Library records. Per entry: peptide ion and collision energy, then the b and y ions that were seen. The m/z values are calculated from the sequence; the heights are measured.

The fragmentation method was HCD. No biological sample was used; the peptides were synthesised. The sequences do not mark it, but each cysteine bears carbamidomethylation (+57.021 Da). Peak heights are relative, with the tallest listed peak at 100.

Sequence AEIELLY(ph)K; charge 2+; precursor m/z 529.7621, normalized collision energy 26
* 147.11 -> 3 = y(1)
* 201.09 -> 91 = b(2)
* 314.17 -> 21 = b(3)
* 373.18 -> 1 = y(5)++
* 390.14 -> 31 = y(2)
* 429.72 -> 45 = y(6)++
* 443.21 -> 16 = b(4)
* 494.24 -> 2 = y(7)++
* 503.23 -> 46 = y(3)
* 556.30 -> 7 = b(5)
* 616.31 -> 79 = y(4)
* 669.38 -> 2 = b(6)
* 745.35 -> 74 = y(5)
* 858.44 -> 100 = y(6)
* 987.48 -> 3 = y(7)

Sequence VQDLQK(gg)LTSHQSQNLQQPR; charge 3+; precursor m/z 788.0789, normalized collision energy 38
* 175.12 -> 17 = y(1)
* 228.13 -> 45 = b(2)
* 272.17 -> 55 = y(2)
* 343.16 -> 60 = b(3)
* 400.23 -> 28 = y(3)
* 456.25 -> 8 = b(4)
* 528.29 -> 34 = y(4)
* 618.32 -> 18 = y(10)++
* 641.37 -> 27 = y(5)
* 661.83 -> 9 = y(11)++
* 712.36 -> 7 = y(12)++
* 755.42 -> 38 = y(6)
* 768.90 -> 7 = y(13)++
* 883.47 -> 33 = y(7)
* 889.97 -> 18 = y(14)++
* 970.51 -> 100 = y(8)
* 1010.54 -> 7 = y(16)++
* 1068.05 -> 10 = y(17)++
* 1098.57 -> 72 = y(9)
* 1235.62 -> 36 = y(10)
* 1322.66 -> 38 = y(11)
* 1423.70 -> 46 = y(12)
* 1536.79 -> 22 = y(13)

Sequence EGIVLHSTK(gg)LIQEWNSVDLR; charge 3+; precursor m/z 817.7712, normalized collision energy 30
* 175.12 -> 14 = y(1)
* 187.07 -> 16 = b(2)
* 288.20 -> 99 = y(2)
* 300.16 -> 31 = b(3)
* 399.22 -> 20 = b(4)
* 403.23 -> 19 = y(3)
* 419.23 -> 6 = b(8)++
* 502.30 -> 8 = y(4)
* 512.31 -> 9 = b(5)
* 540.30 -> 5 = b(9)++
* 589.33 -> 39 = y(5)
* 596.84 -> 27 = b(10)++
* 649.37 -> 18 = b(6)
* 653.38 -> 19 = b(11)++
* 703.37 -> 81 = y(6)
* 717.41 -> 17 = b(12)++
* 736.40 -> 6 = b(7)
* 781.93 -> 14 = b(13)++
* 837.45 -> 14 = b(8)
* 889.45 -> 100 = y(7)
* 901.97 -> 6 = y(14)++
* 931.99 -> 5 = b(15)++
* 970.50 -> 25 = y(15)++
* 975.51 -> 7 = b(16)++
* 1018.50 -> 85 = y(8)
* 1027.04 -> 13 = y(16)++
* 1076.58 -> 7 = y(17)++
* 1079.58 -> 16 = b(9)
* 1082.56 -> 7 = b(18)++
* 1146.55 -> 81 = y(9)
* 1192.67 -> 20 = b(10)
* 1259.64 -> 15 = y(10)
* 1305.75 -> 18 = b(11)
* 1372.72 -> 6 = y(11)

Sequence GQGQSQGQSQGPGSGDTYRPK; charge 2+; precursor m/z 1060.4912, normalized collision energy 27
* 664.38 -> 67 = y(5)
* 875.41 -> 33 = y(17)++
* 967.95 -> 100 = y(19)++
* 1043.45 -> 67 = b(11)
* 1077.53 -> 33 = y(10)
* 1134.55 -> 100 = y(11)
* 1349.64 -> 33 = y(13)

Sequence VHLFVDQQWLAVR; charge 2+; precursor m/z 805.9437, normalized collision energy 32
* 175.12 -> 10 = y(1)
* 237.13 -> 100 = b(2)
* 274.19 -> 3 = y(2)
* 345.22 -> 7 = y(3)
* 350.22 -> 53 = b(3)
* 458.31 -> 4 = y(4)
* 497.29 -> 10 = b(4)
* 596.36 -> 4 = b(5)
* 644.39 -> 5 = y(5)
* 711.38 -> 2 = b(6)
* 756.41 -> 10 = y(12)++
* 772.45 -> 4 = y(6)
* 839.44 -> 1 = b(7)
* 900.51 -> 19 = y(7)
* 967.50 -> 1 = b(8)
* 1015.53 -> 19 = y(8)
* 1114.60 -> 19 = y(9)
* 1261.67 -> 41 = y(10)
* 1374.75 -> 39 = y(11)

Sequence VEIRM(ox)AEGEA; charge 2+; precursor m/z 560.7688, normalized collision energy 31
* 219.10 -> 6 = y(2)
* 229.12 -> 84 = b(2)
* 276.12 -> 18 = y(3)
* 323.17 -> 3 = b(5)++
* 342.20 -> 3 = b(3)
* 358.69 -> 8 = b(6)++
* 405.16 -> 3 = y(4)
* 423.21 -> 18 = b(7)++
* 451.72 -> 27 = b(8)++
* 498.30 -> 11 = b(4)
* 516.24 -> 21 = b(9)++
* 645.34 -> 10 = b(5)
* 716.38 -> 36 = b(6)
* 779.34 -> 15 = y(7)
* 845.42 -> 100 = b(7)
* 892.42 -> 36 = y(8)
* 902.44 -> 81 = b(8)
* 1021.46 -> 11 = y(9)
* 1031.48 -> 24 = b(9)

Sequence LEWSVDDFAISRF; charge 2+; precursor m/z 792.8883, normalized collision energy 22
* 166.09 -> 1 = y(1)
* 243.13 -> 37 = b(2)
* 322.19 -> 8 = y(2)
* 409.22 -> 43 = y(3)
* 429.21 -> 21 = b(3)
* 516.25 -> 15 = b(4)
* 522.30 -> 19 = y(4)
* 593.34 -> 19 = y(5)
* 615.31 -> 9 = b(5)
* 671.82 -> 100 = y(11)++
* 710.35 -> 22 = b(12)++
* 730.34 -> 6 = b(6)
* 736.35 -> 5 = y(12)++
* 740.41 -> 12 = y(6)
* 845.37 -> 4 = b(7)
* 855.44 -> 14 = y(7)
* 970.46 -> 59 = y(8)
* 992.44 -> 4 = b(8)
* 1063.47 -> 7 = b(9)
* 1069.53 -> 24 = y(9)
* 1156.56 -> 36 = y(10)
* 1176.56 -> 8 = b(10)
* 1263.59 -> 1 = b(11)
* 1342.64 -> 22 = y(11)

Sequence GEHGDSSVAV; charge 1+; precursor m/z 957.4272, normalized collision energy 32
* 324.13 -> 83 = b(3)
* 381.15 -> 42 = b(4)
* 496.18 -> 90 = b(5)
* 583.21 -> 70 = b(6)
* 670.24 -> 78 = b(7)
* 769.31 -> 93 = b(8)
* 771.36 -> 55 = y(8)
* 840.35 -> 100 = b(9)

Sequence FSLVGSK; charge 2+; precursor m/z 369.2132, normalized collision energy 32
* 147.11 -> 24 = y(1)
* 234.14 -> 31 = y(2)
* 235.11 -> 19 = b(2)
* 291.17 -> 100 = y(3)
* 390.23 -> 67 = y(4)
* 503.32 -> 43 = y(5)
* 590.35 -> 80 = y(6)

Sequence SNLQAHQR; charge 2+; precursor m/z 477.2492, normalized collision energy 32
* 175.12 -> 19 = y(1)
* 202.08 -> 98 = b(2)
* 256.14 -> 2 = y(4)++
* 303.18 -> 25 = y(2)
* 315.17 -> 31 = b(3)
* 320.17 -> 5 = y(5)++
* 376.71 -> 26 = y(6)++
* 433.73 -> 9 = y(7)++
* 440.24 -> 41 = y(3)
* 443.22 -> 3 = b(4)
* 511.27 -> 100 = y(4)
* 514.26 -> 2 = b(5)
* 639.33 -> 92 = y(5)
* 651.32 -> 3 = b(6)
* 752.42 -> 48 = y(6)
* 779.38 -> 2 = b(7)

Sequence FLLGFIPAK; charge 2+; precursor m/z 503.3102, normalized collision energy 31
* 147.11 -> 8 = y(1)
* 218.15 -> 6 = y(2)
* 261.16 -> 35 = b(2)
* 315.20 -> 100 = y(3)
* 428.29 -> 9 = y(4)
* 431.27 -> 4 = b(4)
* 575.36 -> 4 = y(5)
* 632.38 -> 41 = y(6)
* 745.46 -> 68 = y(7)
* 858.54 -> 10 = y(8)

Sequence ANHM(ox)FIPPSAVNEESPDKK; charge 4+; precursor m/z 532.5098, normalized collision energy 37
* 147.11 -> 38 = y(1)
* 275.21 -> 64 = y(2)
* 287.66 -> 6 = y(5)++
* 309.13 -> 6 = b(5)++
* 316.15 -> 5 = y(8)+++
* 323.15 -> 30 = b(3)
* 390.23 -> 4 = y(3)
* 466.57 -> 7 = y(13)+++
* 470.18 -> 52 = b(4)
* 487.29 -> 51 = y(4)
* 574.32 -> 45 = y(5)
* 602.30 -> 5 = y(11)++
* 617.25 -> 88 = b(5)
* 650.82 -> 49 = y(12)++
* 699.35 -> 100 = y(13)++
* 703.36 -> 21 = y(6)
* 730.33 -> 25 = b(6)
* 832.40 -> 15 = y(7)
* 946.45 -> 34 = y(8)
* 1045.52 -> 20 = y(9)
* 1116.55 -> 15 = y(10)
* 1203.59 -> 24 = y(11)
* 1300.64 -> 19 = y(12)

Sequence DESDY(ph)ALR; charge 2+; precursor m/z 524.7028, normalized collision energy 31
* 175.12 -> 16 = y(1)
* 245.08 -> 29 = b(2)
* 288.20 -> 8 = y(2)
* 359.15 -> 5 = y(5)++
* 359.24 -> 11 = y(3)
* 402.67 -> 15 = y(6)++
* 602.27 -> 27 = y(4)
* 717.30 -> 30 = y(5)
* 804.33 -> 100 = y(6)

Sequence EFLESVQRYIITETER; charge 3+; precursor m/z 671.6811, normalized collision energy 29
* 175.12 -> 5 = y(1)
* 277.12 -> 17 = b(2)
* 318.15 -> 1 = y(5)++
* 374.70 -> 1 = y(6)++
* 390.20 -> 3 = b(3)
* 405.21 -> 7 = y(3)
* 495.26 -> 4 = b(8)++
* 534.25 -> 9 = y(4)
* 576.79 -> 2 = b(9)++
* 590.82 -> 8 = y(9)++
* 635.30 -> 35 = y(5)
* 654.85 -> 18 = y(10)++
* 704.38 -> 17 = y(11)++
* 747.90 -> 70 = y(12)++
* 748.38 -> 100 = y(6)
* 812.42 -> 69 = y(13)++
* 861.47 -> 7 = y(7)
* 868.96 -> 58 = y(14)++
* 942.50 -> 3 = y(15)++
* 1024.53 -> 3 = y(8)
* 1152.57 -> 3 = b(9)
* 1265.65 -> 2 = b(10)